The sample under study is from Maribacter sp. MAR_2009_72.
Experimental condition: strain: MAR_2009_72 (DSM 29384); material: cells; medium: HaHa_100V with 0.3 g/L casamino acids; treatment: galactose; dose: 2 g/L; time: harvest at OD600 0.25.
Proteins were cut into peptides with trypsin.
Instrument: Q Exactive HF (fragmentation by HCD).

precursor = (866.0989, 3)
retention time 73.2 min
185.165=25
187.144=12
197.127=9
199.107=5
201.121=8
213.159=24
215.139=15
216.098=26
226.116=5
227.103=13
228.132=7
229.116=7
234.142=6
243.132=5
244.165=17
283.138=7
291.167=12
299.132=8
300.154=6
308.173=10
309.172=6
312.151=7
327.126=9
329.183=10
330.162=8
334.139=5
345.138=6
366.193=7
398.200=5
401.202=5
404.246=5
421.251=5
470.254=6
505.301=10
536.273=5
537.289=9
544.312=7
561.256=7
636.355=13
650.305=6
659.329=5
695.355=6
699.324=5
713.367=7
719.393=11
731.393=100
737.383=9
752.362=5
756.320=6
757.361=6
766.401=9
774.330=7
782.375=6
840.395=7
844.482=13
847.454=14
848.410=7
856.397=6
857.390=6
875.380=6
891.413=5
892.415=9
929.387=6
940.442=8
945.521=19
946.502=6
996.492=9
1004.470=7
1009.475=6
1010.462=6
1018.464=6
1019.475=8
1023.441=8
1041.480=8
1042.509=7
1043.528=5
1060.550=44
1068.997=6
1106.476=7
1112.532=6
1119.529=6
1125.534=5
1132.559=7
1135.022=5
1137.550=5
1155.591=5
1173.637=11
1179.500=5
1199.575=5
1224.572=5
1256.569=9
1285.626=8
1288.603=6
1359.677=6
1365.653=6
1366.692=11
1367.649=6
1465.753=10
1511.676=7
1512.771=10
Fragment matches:
731.393  y7
1060.550  y10
216.098  b2
945.521  y9
844.482  y8
1173.637  y11
505.301  y5
329.183  b3
892.415  b8
1023.441  b9
1106.476  b10-H2O
561.256  b5-H2O
366.193  y7²⁺
312.151  b3-NH3
234.142  y2
300.154  LDA internal
1359.677  y13
875.380  b8-NH3
650.305  b6
1043.528  y10-NH3
401.202  TLDA internal
1125.534  y21-H2O²⁺
404.246  y4
398.200  b4-H2O
Top candidate: TNLSYAQNMTLDAIDTLPETGLSK (confidence 98%)
Modified residues: none | Formula: C111H182N28O41S | Mass error: +0.4 ppm | Explained intensity: 36% | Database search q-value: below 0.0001